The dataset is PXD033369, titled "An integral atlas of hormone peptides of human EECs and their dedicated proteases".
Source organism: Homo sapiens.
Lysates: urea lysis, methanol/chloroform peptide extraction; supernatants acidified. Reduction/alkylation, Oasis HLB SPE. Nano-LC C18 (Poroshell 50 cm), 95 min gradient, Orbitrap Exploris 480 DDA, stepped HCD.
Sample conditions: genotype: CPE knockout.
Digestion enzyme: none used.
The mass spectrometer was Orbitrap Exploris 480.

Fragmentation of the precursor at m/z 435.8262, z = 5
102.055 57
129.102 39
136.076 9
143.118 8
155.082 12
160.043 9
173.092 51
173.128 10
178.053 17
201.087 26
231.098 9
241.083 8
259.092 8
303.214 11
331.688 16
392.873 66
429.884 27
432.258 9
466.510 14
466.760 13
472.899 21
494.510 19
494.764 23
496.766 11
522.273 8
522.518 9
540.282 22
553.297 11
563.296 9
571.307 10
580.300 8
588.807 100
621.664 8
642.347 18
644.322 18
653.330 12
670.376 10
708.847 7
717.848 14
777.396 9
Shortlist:
  AELKEAVEEPSSKDVMEKR | confident
Molecular formula: C91H155N25O34S | Monoisotopic mass: 2174.0889 Da | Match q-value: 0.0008 | Protein: Chromogranin-A (CHGA, P10645) | Species: Homo sapiens | Observed mass: 2174.095 Da
Fragment matches: 303.21: y2 +KR, 432.26: y3 +E, 563.30: y4 +M, 331.69: y5++ +V, 777.40: y6 +D, 496.77: y8++ +SK, 540.28: y9++ +S, 588.81: y10++ +P, 392.87: y10+++, 653.33: y11++ +E, 717.85: y12++ +E, 201.09: b2 +AE, 571.31: b5 +LKE, 642.35: b6 +A, 580.30: y10-NH3++, 644.32: y11-H2O++, 708.85: y12-H2O++, 553.30: b5-H2O, 173.09: a2, 231.10: int. EE-CO, 241.08: int. EE-H2O, 259.09: int. EE, 102.06: Imm-E